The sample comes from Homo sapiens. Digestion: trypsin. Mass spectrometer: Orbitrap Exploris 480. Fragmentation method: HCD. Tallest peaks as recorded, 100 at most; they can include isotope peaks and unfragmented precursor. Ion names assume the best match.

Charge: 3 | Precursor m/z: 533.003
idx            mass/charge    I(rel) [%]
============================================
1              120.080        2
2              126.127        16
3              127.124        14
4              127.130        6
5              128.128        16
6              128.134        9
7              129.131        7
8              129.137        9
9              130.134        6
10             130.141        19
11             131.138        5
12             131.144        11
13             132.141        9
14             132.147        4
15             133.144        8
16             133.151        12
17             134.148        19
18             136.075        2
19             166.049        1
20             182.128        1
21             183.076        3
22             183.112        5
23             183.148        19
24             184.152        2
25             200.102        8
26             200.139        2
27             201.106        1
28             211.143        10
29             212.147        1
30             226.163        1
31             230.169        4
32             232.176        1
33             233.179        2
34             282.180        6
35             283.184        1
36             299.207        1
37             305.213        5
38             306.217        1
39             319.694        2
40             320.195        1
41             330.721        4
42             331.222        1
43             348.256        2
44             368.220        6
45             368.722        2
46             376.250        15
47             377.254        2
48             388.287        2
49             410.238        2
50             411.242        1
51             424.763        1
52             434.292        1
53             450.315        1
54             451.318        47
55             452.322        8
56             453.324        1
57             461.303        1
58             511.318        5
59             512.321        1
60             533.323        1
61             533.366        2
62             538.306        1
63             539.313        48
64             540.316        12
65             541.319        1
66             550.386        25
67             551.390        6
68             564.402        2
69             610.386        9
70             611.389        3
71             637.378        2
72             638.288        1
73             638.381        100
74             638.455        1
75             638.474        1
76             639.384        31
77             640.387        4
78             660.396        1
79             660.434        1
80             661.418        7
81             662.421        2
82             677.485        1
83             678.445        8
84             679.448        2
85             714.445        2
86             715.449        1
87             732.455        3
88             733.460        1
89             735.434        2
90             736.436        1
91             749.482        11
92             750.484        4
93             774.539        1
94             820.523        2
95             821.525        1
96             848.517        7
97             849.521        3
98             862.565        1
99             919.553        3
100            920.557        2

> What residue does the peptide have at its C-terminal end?
K (lysine).

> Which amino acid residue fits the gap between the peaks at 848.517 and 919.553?
The spacing of 71.036 matches alanine (A), whose residue mass is 71.037.

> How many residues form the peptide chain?
9 amino acid residues.

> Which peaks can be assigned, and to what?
[(451.318, "y(1) +K[TMTpro]"), (226.163, "y(1)²⁺"), (550.386, "y(2) +V"), (678.445, "y(3) +Q"), (749.482, "y(4) +A"), (862.565, "y(5) +I"), (376.250, "b(1) +[TMTpro]-A"), (539.313, "b(2) +Y"), (638.381, "b(3) +V"), (735.434, "b(4) +P"), (848.517, "b(5) +I"), (919.553, "b(6) +A"), (434.292, "y(1)-NH3"), (660.434, "y(3)-H2O"), (661.418, "y(3)-NH3"), (732.455, "y(4)-NH3"), (348.256, "a(1)"), (511.318, "a(2)"), (610.386, "a(3)"), (820.523, "a(5)"), (183.148, "int(PI-CO)"), (200.102, "int(AQ)"), (211.143, "int(PI)"), (282.180, "int(PIA)"), (410.238, "int(PIAQ)"), (136.075, "Y immonium"), (305.213, "intact tag"), (126.127, "tag reporter"), (127.124, "tag reporter"), (127.130, "tag reporter"), (128.128, "tag reporter"), (128.134, "tag reporter"), (129.131, "tag reporter"), (129.137, "tag reporter"), (130.134, "tag reporter"), (130.141, "tag reporter"), (131.138, "tag reporter"), (131.144, "tag reporter"), (132.141, "tag reporter"), (132.147, "tag reporter"), (133.144, "tag reporter"), (133.151, "tag reporter"), (134.148, "tag reporter"), (184.152, "int(PI-CO) iso1"), (201.106, "int(AQ) iso1"), (212.147, "int(PI) iso1"), (283.184, "int(PIA) iso1"), (306.217, "intact tag iso1"), (377.254, "b(1) iso1"), (411.242, "int(PIAQ) iso1"), (452.322, "y(1) iso1"), (453.324, "y(1) iso2"), (512.321, "a(2) iso1"), (540.316, "b(2) iso1"), (541.319, "b(2) iso2"), (551.390, "y(2) iso1"), (611.389, "a(3) iso1"), (639.384, "b(3) iso1"), (640.387, "b(3) iso2"), (662.421, "y(3)-NH3 iso1"), (679.448, "y(3) iso1"), (733.460, "y(4)-NH3 iso1"), (736.436, "b(4) iso1"), (750.484, "y(4) iso1"), (821.525, "a(5) iso1"), (849.521, "b(5) iso1"), (920.557, "b(6) iso1")]

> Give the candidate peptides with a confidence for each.
1. [TMTpro]-AYVPIAQVK[TMTpro] 0.99

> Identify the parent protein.
Transmembrane glycoprotein NMB (GPNMB, Q14956), residues 219 to 227.